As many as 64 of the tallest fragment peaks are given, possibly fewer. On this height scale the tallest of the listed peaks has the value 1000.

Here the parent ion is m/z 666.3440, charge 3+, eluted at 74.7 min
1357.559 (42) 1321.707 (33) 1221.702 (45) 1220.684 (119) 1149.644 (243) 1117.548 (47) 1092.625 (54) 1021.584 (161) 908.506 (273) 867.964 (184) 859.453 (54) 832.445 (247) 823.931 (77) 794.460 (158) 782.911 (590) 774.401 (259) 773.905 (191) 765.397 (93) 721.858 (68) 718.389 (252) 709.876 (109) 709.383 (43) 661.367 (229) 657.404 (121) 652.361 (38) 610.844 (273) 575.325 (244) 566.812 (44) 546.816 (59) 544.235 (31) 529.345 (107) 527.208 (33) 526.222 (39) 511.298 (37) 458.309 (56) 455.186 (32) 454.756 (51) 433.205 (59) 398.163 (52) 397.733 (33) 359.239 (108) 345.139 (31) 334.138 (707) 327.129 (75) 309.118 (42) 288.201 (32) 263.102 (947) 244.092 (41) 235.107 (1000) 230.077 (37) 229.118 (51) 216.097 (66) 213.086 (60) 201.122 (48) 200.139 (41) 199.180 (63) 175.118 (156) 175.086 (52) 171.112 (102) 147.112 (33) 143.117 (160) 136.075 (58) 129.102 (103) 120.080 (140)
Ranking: {"DFAVENTAGAINHQAVALR": "99%"}
Error: -1.2 ppm
Intensity explained: 89%
Bonds covered: 17 of 18
From protein: Pectinesterase (AXG93_323s1020, A0A176VSH2)
Observed mass: 1996.010 Da
Order not shown by the fragments: D1-F2
Assignments: a2 235.107 | b2 263.102 | b3 334.138 | y15++ 782.911 | y12++ 610.844 | y8 908.506 | y15-NH3++ 774.401 | y14++ 718.389 | y16++ 832.445 | y11++ 575.325 | y11 1149.644 | y13++ 661.367 | y15-H2O++ 773.905 | y17++ 867.964 | y9 1021.584 | internal AV-CO 143.117 | y7 794.460 | y1 175.118 | Imm-F 120.080 | y6 657.404 | y12 1220.684 | y14-NH3++ 709.876 | y3 359.239 | y5 529.345 | internal AV 171.112 | y16-NH3++ 823.931 | internal ENT-H2O 327.129 | internal NT 216.097 | y10++ 546.816 | b4 433.205 | y4 458.309 | y17-NH3++ 859.453 | y10 1092.625 | internal VE 229.118 | y8++ 454.756 | internal VE-CO 201.122 | y11-NH3++ 566.812 | y14-H2O++ 709.383 | internal EN 244.092 | y13-H2O++ 652.361 | y9++ 511.298 | y7++ 397.733 | y2 288.201 | b5-H2O 544.235 | internal ENT 345.139

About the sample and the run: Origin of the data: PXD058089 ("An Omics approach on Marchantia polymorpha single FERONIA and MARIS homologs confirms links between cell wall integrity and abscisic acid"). The material is from Marchantia polymorpha. Sample details: run type: fraction series; material: thallus with rhizoids; pooled conditions: Tak-1, Tak-2, Mpfer-1, Mpmri-1; extract: strong cation exchange fractionation; fraction: SCX fraction 7. Digestion protease: trypsin. MS instrument: Q Exactive Plus | fragmentation: HCD.